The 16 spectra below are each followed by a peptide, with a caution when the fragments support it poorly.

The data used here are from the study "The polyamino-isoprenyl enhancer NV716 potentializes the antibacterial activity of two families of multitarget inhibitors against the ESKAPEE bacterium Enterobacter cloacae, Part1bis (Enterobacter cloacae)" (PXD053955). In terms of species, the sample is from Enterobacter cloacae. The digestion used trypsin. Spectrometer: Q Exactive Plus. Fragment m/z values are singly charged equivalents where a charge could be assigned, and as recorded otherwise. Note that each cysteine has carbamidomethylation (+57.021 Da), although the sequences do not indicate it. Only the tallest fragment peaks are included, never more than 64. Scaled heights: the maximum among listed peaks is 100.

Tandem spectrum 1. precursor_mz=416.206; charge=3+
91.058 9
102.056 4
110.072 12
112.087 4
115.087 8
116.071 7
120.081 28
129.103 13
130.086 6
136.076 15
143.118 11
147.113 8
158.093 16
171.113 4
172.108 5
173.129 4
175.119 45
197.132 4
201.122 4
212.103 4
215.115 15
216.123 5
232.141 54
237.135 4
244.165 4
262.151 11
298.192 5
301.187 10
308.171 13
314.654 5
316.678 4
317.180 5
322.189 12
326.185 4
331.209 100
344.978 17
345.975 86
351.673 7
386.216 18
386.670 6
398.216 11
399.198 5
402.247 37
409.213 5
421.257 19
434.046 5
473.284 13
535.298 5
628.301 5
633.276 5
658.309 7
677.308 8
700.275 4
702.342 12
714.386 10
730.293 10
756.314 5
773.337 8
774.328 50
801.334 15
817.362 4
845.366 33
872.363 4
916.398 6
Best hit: LYTSLGDAAVGR plus an aluminium ion in place of three protons (+23.958 Da), site not determined
Confidence: 40%
Next best: nothing close
Precursor neutral mass: 1245.596 Da
Annotated peaks:
immonium R-NH3: 112.087
immonium Y: 136.076
internal LG-CO: 143.118
y1-NH3: 158.093
internal LG: 171.113
internal SL-CO: 173.129
y1: 175.119
internal SL: 201.122
y2-NH3: 215.115
y2: 232.141
y3: 331.209
y4: 402.247
y5: 473.284
b7-H2O: 756.314
b7: 774.328
b8: 845.366
b9: 916.398

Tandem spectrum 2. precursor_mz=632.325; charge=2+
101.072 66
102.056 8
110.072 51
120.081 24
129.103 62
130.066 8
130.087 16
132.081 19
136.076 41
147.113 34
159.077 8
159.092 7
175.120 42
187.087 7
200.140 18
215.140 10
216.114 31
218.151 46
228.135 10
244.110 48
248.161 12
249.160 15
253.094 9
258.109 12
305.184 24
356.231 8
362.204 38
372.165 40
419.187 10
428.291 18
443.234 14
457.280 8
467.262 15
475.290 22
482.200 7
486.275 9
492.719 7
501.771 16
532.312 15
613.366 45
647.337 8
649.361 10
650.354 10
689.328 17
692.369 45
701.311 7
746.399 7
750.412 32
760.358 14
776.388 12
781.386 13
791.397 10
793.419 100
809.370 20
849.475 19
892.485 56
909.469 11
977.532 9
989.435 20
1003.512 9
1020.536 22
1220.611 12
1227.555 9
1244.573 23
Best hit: GWQVTGSK[+43.0058]TTR
Confidence: 85%
Next best: nothing close
Calculated mass: 1262.6367 Da
Backbone bonds with an ion: 5 of 10
Precursor neutral mass: 1262.635 Da
Annotated peaks:
immonium Q: 101.072
immonium W: 159.092
y1: 175.120
a2: 216.114
b2: 244.110
b3: 372.165
y9-H2O++: 501.771
y6: 692.369
y7-NH3: 776.388
y7: 793.419
y8: 892.485
y9-NH3: 1003.512
y9: 1020.536

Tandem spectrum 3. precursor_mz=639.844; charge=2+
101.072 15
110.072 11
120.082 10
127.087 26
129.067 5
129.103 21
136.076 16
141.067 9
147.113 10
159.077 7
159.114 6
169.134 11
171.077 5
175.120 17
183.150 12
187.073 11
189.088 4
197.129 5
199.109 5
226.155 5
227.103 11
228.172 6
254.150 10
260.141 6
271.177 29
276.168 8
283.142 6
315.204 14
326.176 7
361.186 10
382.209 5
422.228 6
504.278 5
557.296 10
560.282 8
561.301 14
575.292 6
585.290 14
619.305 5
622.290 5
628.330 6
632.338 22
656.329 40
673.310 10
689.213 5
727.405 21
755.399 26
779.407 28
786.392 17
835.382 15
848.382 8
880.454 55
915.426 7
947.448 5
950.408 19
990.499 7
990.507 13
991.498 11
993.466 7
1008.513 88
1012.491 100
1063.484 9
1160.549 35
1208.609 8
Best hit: VK[+43.0058]QTFATVGER
Confidence: 80%
Next best: [+43.0058]-VKQTFATVGER 5%
Precursor neutral mass: 1277.673 Da
Annotated peaks (best match):
immonium Q: 101.072
immonium F: 120.082
y1: 175.120
b2-NH3: 254.150
b2: 271.177
y3: 361.186
b3-NH3: 382.209
y5: 561.301
y6: 632.338
y7: 779.407
y8: 880.454
y9-H2O: 990.499
y9: 1008.513

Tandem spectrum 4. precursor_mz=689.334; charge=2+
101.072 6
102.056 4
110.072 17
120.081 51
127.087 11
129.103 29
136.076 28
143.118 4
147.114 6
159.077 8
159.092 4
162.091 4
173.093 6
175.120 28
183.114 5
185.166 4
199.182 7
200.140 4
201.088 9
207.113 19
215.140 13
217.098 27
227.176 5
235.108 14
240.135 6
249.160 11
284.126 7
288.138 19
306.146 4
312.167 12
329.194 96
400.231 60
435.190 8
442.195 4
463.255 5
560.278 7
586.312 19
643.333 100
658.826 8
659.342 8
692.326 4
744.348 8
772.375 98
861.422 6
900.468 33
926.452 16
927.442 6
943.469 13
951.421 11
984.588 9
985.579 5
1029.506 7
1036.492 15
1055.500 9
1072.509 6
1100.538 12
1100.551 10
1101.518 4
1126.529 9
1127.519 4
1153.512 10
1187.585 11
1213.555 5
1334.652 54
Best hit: FSAEK[+43.0058]EGWAPGR
Confidence: 90%
Next best: nothing close
Calculated mass: 1376.6473 Da
Backbone bonds with an ion: 9 of 11
Taxon: Enterobacter cloacae
Precursor neutral mass: 1376.653 Da
Annotated peaks:
immonium E: 102.056
immonium F: 120.081
internal SA: 159.077
immonium W: 159.092
internal AE-CO: 173.093
y1: 175.120
internal AE: 201.088
a2: 207.113
b2-H2O: 217.098
b2: 235.108
b3-H2O: 288.138
b3: 306.146
y3-NH3: 312.167
y3: 329.194
y4: 400.231
b4: 435.190
y5: 586.312
y6: 643.333
y7: 772.375
y8-NH3: 926.452
y8: 943.469
y9-NH3: 1055.500
y10-NH3: 1126.529
y11-NH3: 1213.555

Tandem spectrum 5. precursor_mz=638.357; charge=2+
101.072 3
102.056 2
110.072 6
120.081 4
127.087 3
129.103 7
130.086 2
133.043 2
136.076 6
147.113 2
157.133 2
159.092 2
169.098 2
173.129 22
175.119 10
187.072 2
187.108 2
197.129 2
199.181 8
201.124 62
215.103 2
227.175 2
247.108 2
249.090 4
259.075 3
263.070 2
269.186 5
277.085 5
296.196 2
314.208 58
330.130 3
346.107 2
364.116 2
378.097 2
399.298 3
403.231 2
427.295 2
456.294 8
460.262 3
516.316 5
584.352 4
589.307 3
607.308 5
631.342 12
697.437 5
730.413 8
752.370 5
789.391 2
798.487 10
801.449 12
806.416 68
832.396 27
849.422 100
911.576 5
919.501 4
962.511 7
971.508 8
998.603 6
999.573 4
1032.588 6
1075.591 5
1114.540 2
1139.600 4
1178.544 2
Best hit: TVLIPYENK[+43.0058]R
Confidence: 90%
Next best: nothing close
Calculated mass: 1274.6983 Da
Backbone bonds with an ion: 7 of 9
Precursor neutral mass: 1274.699 Da
Annotated peaks:
immonium E: 102.056
immonium Y: 136.076
a2: 173.129
y1: 175.119
internal LI-CO: 199.181
b2: 201.124
internal LI: 227.175
b3-H2O: 296.196
b3: 314.208
a4: 399.298
b4: 427.295
y3: 460.262
y4: 589.307
y5: 752.370
y6-NH3: 832.396
y6: 849.422
y7: 962.511
y8: 1075.591

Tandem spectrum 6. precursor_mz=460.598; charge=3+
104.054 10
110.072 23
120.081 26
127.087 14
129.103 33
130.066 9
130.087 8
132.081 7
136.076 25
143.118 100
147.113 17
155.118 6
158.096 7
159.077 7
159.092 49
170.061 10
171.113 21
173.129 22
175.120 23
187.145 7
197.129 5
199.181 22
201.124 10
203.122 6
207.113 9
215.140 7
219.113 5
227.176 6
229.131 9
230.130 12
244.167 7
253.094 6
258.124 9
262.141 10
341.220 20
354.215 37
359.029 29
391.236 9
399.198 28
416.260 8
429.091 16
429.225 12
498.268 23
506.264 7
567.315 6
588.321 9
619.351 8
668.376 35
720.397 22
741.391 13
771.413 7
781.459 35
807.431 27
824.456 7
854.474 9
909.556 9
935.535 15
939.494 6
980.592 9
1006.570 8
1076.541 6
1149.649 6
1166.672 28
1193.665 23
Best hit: no peptide assigned
Precursor neutral mass: 1378.772 Da

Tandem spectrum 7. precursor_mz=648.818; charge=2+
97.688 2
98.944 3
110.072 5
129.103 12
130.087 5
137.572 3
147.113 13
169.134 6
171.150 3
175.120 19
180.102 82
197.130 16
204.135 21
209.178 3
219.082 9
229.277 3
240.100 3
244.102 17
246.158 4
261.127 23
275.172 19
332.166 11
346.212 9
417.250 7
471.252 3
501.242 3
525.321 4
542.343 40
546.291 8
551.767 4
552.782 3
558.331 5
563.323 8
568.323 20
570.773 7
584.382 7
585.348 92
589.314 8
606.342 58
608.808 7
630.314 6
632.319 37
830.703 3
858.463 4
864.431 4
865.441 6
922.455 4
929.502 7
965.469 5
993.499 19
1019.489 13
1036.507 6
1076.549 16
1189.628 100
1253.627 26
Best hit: unassigned
Precursor neutral mass: 1295.621 Da

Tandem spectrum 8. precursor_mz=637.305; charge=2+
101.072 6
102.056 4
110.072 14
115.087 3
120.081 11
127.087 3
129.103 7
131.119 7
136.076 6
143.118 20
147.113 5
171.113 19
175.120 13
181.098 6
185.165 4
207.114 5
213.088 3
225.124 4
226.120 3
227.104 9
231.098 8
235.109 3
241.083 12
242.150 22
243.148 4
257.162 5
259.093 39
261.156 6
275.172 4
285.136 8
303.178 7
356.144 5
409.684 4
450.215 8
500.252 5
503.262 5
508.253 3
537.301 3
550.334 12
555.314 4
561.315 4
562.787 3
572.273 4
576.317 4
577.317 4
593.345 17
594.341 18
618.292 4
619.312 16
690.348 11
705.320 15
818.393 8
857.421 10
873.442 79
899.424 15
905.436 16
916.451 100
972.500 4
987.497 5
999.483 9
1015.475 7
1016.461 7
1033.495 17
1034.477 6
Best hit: EEVPEESK[+43.0058]AGR
Confidence: 85%
Next best: nothing close
Calculated mass: 1272.5946 Da
Backbone bonds with an ion: 6 of 10
Precursor neutral mass: 1272.595 Da
Annotated peaks:
a1: 102.056
y1: 175.120
a2: 231.098
b2-H2O: 241.083
b2: 259.093
y3: 303.178
internal PEE: 356.144
y8-NH3++: 450.215
y5: 561.315
y6: 690.348
y8-NH3: 899.424
y8: 916.451

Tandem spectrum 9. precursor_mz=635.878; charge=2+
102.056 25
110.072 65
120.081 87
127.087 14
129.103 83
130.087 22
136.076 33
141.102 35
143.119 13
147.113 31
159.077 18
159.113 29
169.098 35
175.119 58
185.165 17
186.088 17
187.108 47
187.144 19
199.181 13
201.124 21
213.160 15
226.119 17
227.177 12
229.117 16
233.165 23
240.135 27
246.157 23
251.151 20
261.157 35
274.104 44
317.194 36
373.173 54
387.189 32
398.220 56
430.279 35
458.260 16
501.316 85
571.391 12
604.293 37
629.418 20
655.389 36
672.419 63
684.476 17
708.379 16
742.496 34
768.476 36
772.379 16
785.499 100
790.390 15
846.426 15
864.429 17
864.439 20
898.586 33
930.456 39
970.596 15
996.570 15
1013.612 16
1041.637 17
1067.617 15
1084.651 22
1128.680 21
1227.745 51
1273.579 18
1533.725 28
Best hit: VSADILK[+43.0058]ALAAR
Confidence: 90%
Next best: nothing close
Calculated mass: 1269.7405 Da
Backbone bonds with an ion: 10 of 11
Taxon: Enterobacter cloacae
Precursor neutral mass: 1269.741 Da
Annotated peaks:
a2: 159.113
b2-H2O: 169.098
y1: 175.119
b2: 187.108
b3-H2O: 240.135
y2: 246.157
internal SAD: 274.104
y3: 317.194
b4: 373.173
internal SADI: 387.189
y4: 430.279
y5: 501.316
y6-NH3: 655.389
y6: 672.419
y7-NH3: 768.476
y7: 785.499
y8: 898.586
y9: 1013.612
y10-NH3: 1067.617
y10: 1084.651

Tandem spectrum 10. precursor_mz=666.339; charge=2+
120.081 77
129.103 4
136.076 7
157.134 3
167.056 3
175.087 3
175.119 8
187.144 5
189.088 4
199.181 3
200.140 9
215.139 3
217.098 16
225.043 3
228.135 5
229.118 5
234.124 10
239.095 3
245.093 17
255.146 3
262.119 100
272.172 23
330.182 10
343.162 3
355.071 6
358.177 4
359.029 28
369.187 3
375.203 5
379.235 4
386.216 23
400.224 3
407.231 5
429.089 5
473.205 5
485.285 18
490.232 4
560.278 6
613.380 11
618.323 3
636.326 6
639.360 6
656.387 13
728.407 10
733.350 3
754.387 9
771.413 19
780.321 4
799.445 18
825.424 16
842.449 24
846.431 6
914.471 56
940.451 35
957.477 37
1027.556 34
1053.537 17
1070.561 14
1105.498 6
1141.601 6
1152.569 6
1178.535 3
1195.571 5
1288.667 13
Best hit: FNIDADK[+43.0058]VNPR
Confidence: 90%
Next best: nothing close
Calculated mass: 1330.6630 Da
Backbone bonds with an ion: 9 of 10
Taxon: Enterobacter cloacae
Precursor neutral mass: 1330.663 Da
Annotated peaks:
immonium F: 120.081
y1: 175.119
internal NI-CO: 200.140
internal NI: 228.135
internal ID: 229.118
a2: 234.124
b2-NH3: 245.093
y2-NH3: 255.146
b2: 262.119
y2: 272.172
internal NID: 343.162
b3-NH3: 358.177
y3-NH3: 369.187
b3: 375.203
y3: 386.216
b4-NH3: 473.205
y4: 485.285
b4: 490.232
y5-NH3: 639.360
y5: 656.387
y6-NH3: 754.387
y6: 771.413
y7-NH3: 825.424
y7: 842.449
y8-NH3: 940.451
y8: 957.477
y9-NH3: 1053.537
y9: 1070.561

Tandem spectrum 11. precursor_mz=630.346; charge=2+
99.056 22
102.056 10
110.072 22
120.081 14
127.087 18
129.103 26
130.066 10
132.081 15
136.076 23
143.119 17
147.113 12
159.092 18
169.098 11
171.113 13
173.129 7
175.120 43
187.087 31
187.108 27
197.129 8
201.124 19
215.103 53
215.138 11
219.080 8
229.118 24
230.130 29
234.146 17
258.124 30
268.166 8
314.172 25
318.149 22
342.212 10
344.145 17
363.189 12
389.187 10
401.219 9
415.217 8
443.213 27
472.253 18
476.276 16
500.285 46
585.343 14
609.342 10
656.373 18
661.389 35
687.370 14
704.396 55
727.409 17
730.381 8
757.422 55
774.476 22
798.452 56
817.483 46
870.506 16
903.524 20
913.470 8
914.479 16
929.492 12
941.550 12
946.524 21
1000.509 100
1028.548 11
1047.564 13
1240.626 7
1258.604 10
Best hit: VDVEIGK[+43.0058]IESK
Confidence: 90%
Next best: nothing close
Calculated mass: 1258.6769 Da
Backbone bonds with an ion: 8 of 10
Precursor neutral mass: 1258.677 Da
Annotated peaks:
immonium E: 102.056
y1-H2O: 129.103
y1: 147.113
a2: 187.108
b2: 215.103
y2: 234.146
b3: 314.172
internal IGK[+43.0058]: 342.212
internal DVE: 344.145
y3: 363.189
a4: 415.217
b4: 443.213
y4: 476.276
y6-NH3: 687.370
y6: 704.396
y7: 817.483
y8-NH3: 929.492
y8: 946.524

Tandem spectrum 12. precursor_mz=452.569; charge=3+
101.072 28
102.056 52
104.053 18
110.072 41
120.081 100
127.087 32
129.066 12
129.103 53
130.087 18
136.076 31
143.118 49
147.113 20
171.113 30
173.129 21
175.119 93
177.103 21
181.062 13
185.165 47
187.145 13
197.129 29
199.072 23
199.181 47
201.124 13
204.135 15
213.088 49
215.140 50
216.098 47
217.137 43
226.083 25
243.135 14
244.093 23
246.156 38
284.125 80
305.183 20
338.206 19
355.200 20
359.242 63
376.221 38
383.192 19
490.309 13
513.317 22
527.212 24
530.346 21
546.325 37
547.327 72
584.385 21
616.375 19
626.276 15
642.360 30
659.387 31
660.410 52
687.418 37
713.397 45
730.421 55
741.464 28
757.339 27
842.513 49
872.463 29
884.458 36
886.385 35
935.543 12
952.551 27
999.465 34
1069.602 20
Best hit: NEPDAVAEK[+43.0058]LAR
Confidence: 90%
Next best: nothing close
Calculated mass: 1354.6841 Da
Backbone bonds with an ion: 8 of 11
Taxon: Enterobacter cloacae
Precursor neutral mass: 1354.685 Da
Annotated peaks:
immonium E: 102.056
y1: 175.119
a2: 216.098
b2-H2O: 226.083
b2: 244.093
y2: 246.156
internal PDA: 284.125
y3: 359.242
internal PDAV: 383.192
y4-NH3: 513.317
b5: 527.212
y4: 530.346
b6: 626.276
y5-NH3: 642.360
y5: 659.387
y6-NH3: 713.397
y6: 730.421

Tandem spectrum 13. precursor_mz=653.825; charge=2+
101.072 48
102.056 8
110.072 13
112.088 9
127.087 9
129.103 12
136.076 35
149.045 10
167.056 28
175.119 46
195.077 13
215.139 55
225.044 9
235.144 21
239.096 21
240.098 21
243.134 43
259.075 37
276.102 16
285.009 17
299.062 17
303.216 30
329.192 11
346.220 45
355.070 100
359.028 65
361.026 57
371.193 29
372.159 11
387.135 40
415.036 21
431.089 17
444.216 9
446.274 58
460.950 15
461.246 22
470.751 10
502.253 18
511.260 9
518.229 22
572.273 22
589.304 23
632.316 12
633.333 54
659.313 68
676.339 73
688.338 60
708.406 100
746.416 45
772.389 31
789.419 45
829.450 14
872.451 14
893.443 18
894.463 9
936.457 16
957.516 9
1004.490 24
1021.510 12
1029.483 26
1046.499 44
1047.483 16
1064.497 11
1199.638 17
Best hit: IEQM[+15.9949]LSQDK[+43.0058]R
Confidence: 90%
Next best: nothing close
Calculated mass: 1305.6347 Da
Backbone bonds with an ion: 8 of 9
Precursor neutral mass: 1305.635 Da
Annotated peaks:
immonium Q: 101.072
immonium E: 102.056
immonium R-NH3: 112.088
y1: 175.119
a2: 215.139
b2: 243.134
y2-NH3: 329.192
y2: 346.220
b3: 371.193
y3-NH3: 444.216
y3: 461.246
b4: 518.229
y4-NH3: 572.273
y4: 589.304
y5-NH3: 659.313
y5: 676.339
y6-NH3: 772.389
y6: 789.419
y7: 936.457
y8-H2O: 1046.499
y8-NH3: 1047.483

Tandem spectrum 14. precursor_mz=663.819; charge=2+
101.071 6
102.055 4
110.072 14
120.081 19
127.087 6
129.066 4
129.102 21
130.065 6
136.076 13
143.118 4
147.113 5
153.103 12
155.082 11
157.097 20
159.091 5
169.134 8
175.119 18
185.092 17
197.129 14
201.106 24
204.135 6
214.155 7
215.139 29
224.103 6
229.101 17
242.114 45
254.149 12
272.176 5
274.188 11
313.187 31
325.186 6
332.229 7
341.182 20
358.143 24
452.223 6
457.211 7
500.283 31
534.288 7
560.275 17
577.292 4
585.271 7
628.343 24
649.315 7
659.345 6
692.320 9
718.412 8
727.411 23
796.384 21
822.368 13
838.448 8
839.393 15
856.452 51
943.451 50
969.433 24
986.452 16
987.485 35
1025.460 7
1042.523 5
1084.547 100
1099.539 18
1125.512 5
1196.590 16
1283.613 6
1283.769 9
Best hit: SPGVFFDSDK[+43.0058]GK
Confidence: 50%
Next best: nothing close
Precursor neutral mass: 1325.623 Da
Annotated peaks:
immonium F: 120.081
y1-H2O: 129.102
y1: 147.113
a2: 157.097
b2: 185.092
y2: 204.135
b3-H2O: 224.103
b3: 242.114
internal PGV: 254.149
a4: 313.187
b4: 341.182
y5-NH3: 560.275
y5: 577.292
y6: 692.320
y7-NH3: 822.368
y7: 839.393
y8-NH3: 969.433
y8: 986.452
y10-NH3: 1125.512

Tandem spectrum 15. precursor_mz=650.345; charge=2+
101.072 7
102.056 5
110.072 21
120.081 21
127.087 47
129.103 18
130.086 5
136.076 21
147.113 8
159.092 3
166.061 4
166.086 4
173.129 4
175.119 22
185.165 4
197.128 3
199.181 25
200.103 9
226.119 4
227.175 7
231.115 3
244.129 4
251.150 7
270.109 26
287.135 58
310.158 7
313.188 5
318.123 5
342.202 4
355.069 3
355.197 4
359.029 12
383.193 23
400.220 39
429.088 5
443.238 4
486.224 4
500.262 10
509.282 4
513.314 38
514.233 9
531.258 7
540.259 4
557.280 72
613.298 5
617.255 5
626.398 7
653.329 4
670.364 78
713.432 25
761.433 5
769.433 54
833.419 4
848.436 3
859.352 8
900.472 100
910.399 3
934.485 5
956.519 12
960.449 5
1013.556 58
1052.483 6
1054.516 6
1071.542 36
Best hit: DK[+43.0058]IMVLGGGPNR
Confidence: 85%
Next best: nothing close
Calculated mass: 1298.6765 Da
Backbone bonds with an ion: 8 of 11
Precursor neutral mass: 1298.675 Da
Annotated peaks:
y1: 175.119
internal MV: 231.115
b2-NH3: 270.109
b2: 287.135
b3-NH3: 383.193
b3: 400.220
y4: 443.238
y5: 500.262
b4-NH3: 514.233
b4: 531.258
y6: 557.280
b5-NH3: 613.298
y7: 670.364
y8: 769.433
y9: 900.472
y10: 1013.556

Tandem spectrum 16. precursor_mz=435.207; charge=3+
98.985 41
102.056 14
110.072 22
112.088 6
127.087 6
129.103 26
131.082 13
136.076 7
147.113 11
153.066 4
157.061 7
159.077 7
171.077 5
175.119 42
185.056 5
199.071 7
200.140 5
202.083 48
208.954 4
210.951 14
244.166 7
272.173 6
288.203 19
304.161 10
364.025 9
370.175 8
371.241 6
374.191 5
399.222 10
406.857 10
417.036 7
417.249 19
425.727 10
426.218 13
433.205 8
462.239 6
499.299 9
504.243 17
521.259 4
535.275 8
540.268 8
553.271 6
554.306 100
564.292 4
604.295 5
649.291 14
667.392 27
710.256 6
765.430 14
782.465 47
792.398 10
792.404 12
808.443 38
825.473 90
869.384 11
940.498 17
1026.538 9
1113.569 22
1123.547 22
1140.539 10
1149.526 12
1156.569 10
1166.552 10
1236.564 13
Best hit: M[+15.9949]SEDPK[+43.0058]RPER
Confidence: 75%
Next best: nothing close
Precursor neutral mass: 1302.599 Da
Annotated peaks:
immonium E: 102.056
immonium R-NH3: 112.088
b2-CH4SO: 171.077
y1: 175.119
y2: 304.161
y7-NH3++: 462.239
y8++: 535.275
internal K[+43.0058]RPE: 554.306
y6-NH3: 808.443
y6: 825.473
y7: 940.498
y9: 1156.569